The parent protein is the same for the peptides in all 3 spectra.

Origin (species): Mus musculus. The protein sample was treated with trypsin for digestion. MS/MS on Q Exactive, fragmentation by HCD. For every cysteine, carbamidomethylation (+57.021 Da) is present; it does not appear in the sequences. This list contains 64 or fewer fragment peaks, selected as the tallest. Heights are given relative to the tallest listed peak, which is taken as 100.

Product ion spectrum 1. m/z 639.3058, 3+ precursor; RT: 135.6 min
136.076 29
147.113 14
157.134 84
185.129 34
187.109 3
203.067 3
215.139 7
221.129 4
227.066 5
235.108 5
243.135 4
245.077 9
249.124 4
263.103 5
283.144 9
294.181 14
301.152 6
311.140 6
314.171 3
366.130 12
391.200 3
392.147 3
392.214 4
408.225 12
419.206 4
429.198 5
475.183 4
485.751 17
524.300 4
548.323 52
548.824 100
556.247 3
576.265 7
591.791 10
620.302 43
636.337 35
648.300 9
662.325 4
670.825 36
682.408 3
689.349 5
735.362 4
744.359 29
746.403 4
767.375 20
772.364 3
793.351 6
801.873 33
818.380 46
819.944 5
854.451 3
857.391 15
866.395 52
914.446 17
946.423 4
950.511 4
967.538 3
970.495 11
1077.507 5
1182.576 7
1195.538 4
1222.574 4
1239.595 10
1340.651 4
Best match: ALEDFTGPDCRFVNFK, firm
Fragment assignments: 147.113 (y1); 294.181 (y2); 408.225 (y3); 970.495 (y7); 485.751 (y7^2+); 1182.576 (y9); 591.791 (y9^2+); 1239.595 (y10); 620.302 (y10^2+); 1340.651 (y11); 670.825 (y11^2+); 744.359 (y12^2+); 801.873 (y13^2+); 866.395 (y14^2+); 185.129 (b2); 314.171 (b3); 429.198 (b4); 576.265 (b5); 946.423 (b9); 391.200 (y3-NH3); 1222.574 (y10-NH3); 735.362 (y12-H2O^2+); 857.391 (y14-H2O^2+); 157.134 (a2); 215.139 (internal LE-CO); 221.129 (internal FT-CO); 227.066 (internal ED-H2O); 235.108 (internal DF-CO); 243.135 (internal LE); 245.077 (internal ED); 249.124 (internal FT); 263.103 (internal DF); 392.147 (internal EDF)
Likely co-fragmented peptide: SDYFMPFSTGK, charge 2, m/z 640.29; its peaks: 203.067 (b2); 366.130 (b3); 392.214 (y4); 636.337 (y6); 767.375 (y7); 914.446 (y8); 1077.507 (y9)

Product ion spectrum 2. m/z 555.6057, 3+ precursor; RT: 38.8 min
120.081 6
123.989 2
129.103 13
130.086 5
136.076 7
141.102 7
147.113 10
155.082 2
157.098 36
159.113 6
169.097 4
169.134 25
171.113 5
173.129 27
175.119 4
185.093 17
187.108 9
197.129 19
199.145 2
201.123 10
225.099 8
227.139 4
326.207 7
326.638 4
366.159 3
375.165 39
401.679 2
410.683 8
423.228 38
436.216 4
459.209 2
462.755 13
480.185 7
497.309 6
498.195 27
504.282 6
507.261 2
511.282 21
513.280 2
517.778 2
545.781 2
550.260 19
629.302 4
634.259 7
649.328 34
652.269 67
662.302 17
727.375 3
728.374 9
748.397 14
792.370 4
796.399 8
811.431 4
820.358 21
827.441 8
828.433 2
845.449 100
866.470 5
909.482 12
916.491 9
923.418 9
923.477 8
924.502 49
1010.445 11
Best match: HSASDPGPAPVVNSSSR, firm
Fragment assignments: 175.119 (y1); 436.216 (y4); 550.260 (y5); 649.328 (y6); 748.397 (y7); 845.449 (y8); 423.228 (y8^2+); 916.491 (y9); 225.099 (b2); 498.195 (b5); 652.269 (b7); 326.638 (b7^2+); 375.165 (b8^2+); 820.358 (b9); 410.683 (b9^2+); 459.209 (b10^2+); 827.441 (y8-H2O); 480.185 (b5-H2O); 634.259 (b7-H2O); 366.159 (b8-H2O^2+); 401.679 (b9-H2O^2+); 792.370 (a9); 141.102 (internal PA-CO); 155.082 (internal PG); 169.097 (internal PA); 169.134 (internal PV-CO); 197.129 (internal PV); 199.145 (internal VV)

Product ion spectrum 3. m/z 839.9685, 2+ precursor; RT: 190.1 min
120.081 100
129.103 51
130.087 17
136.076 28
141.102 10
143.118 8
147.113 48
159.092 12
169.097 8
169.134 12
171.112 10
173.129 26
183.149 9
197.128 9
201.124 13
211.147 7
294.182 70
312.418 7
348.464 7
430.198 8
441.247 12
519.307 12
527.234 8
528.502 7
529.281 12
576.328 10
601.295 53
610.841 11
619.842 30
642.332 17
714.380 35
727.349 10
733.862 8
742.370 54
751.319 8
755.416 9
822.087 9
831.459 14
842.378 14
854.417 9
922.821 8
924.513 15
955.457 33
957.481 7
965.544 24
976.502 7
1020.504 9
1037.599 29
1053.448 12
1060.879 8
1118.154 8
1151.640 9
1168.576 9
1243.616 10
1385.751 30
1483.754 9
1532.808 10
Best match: SIREDLPIINSFFK, good
Fragment assignments: 147.113 (y1); 294.182 (y2); 441.247 (y3); 642.332 (y5); 755.416 (y6); 965.544 (y8); 201.124 (b2); 601.295 (b5); 714.380 (b6); 924.513 (b8); 1037.599 (b9); 519.307 (b9^2+); 1151.640 (b10); 576.328 (b10^2+); 619.842 (b11^2+); 1385.751 (b12); 1532.808 (b13); 129.103 (y1-H2O); 130.087 (y1-NH3); 610.841 (b11-H2O^2+); 173.129 (a2); 831.459 (prec-NH3^2+); 183.149 (internal LP-CO); 211.147 (internal LP); 120.081 (immonium F)

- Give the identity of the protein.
  Transport and Golgi organization protein 1 homolog (Mia3, Q8BI84).